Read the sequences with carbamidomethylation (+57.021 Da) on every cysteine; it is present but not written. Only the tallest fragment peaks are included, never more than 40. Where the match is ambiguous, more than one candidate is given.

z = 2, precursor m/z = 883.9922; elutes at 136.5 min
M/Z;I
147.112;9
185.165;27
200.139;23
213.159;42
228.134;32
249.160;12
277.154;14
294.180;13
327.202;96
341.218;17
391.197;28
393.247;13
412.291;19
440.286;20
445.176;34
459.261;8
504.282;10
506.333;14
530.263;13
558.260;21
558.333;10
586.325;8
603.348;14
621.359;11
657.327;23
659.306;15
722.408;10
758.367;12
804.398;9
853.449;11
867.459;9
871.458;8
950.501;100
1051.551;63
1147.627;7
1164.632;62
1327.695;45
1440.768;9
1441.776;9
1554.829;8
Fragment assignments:
mz,ion
147.112,y1
185.165,a2
200.139,internal LN-CO
213.159,b2
228.134,internal LN
277.154,y2-NH3
294.180,y2
327.202,b3
341.218,internal LNL
391.197,internal NLY
393.247,y3
412.291,a4
440.286,b4
445.176,internal PMTD
504.282,internal LNLY
506.333,y4
558.260,internal PMTDI
586.325,b5-NH3
603.348,b5
621.359,y5
657.327,internal PMTDIV
722.408,y6
853.449,y7
950.501,y8
1051.551,y9
1164.632,y10
1327.695,y11
1440.768,y12
1441.776,y12 iso1
1554.829,y13
Proposed sequence: VLNLYLTPMTDIVFK (99%)
Elemental formula: C84H135N17O22S | Calculated monoisotopic mass: 1765.9688 Da | Precursor error: +0.6 ppm | Protein match: Adenylate/guanylate cyclase domain-containing protein (B9G79_06105, A0A1Z3N6U3) | Protein positions: 649-663 | Protein's organism: Bdellovibrio bacteriovorus | Stretches of unproven order: V1-L2

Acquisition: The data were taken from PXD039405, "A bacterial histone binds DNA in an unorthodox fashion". Sample conditions: organism: Bdellovibrio bacteriovorus; material: cells; extract: whole cell extract; method: Q Exactive, HCD, 120 min gradient. Cleavage enzyme: trypsin. Fragmentation by HCD.